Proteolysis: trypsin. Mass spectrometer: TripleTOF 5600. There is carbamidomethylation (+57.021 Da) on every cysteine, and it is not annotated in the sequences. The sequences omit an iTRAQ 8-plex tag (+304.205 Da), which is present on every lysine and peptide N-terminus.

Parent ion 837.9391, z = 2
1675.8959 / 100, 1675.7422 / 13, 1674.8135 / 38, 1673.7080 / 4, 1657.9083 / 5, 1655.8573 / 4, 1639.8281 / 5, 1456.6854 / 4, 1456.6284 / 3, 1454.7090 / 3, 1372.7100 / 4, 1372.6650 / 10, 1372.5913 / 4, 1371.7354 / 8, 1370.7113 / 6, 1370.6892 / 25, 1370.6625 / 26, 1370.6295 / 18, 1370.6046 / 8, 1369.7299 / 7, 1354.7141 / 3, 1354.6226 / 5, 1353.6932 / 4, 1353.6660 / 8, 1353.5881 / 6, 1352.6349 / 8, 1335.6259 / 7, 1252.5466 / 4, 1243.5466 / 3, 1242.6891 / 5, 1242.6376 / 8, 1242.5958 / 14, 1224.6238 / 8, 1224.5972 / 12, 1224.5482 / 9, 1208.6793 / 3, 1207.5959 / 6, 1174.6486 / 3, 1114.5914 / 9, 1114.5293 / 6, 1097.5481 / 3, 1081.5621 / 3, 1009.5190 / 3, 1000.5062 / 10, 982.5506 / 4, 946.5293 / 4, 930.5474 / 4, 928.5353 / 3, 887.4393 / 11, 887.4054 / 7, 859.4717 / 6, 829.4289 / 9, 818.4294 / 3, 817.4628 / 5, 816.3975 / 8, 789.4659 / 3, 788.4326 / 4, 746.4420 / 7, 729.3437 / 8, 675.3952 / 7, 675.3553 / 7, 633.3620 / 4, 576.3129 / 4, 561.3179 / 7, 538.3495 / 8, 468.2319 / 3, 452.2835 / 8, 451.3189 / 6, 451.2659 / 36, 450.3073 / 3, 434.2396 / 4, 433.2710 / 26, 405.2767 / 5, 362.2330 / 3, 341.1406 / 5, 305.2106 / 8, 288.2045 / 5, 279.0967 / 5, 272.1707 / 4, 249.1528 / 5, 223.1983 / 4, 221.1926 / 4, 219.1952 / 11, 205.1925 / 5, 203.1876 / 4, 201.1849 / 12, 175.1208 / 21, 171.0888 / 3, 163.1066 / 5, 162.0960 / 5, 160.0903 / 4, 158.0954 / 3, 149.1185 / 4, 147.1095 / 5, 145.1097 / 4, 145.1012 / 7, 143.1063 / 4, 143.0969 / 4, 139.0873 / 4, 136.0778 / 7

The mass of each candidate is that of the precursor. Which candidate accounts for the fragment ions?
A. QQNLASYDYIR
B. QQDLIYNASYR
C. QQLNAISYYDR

A.

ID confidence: 99%
Ions assigned:
immonium Y 136.08
y1-NH3+ 158.10
y1+ 175.12
y2+ 288.20
a1+ 405.28
b1+ 433.27
y3-NH3+ 434.24
y3+ 451.27
y5+ 729.34
y6+ 816.40
p-NH3++ 829.43
y7+ 887.44
b6+ 946.53
y8+ 1000.51
y9-NH3+ 1097.55
b8-NH3+ 1207.60
y10-H2O+ 1224.60
b8+ 1224.62
y10+ 1242.60
b9-NH3+ 1370.66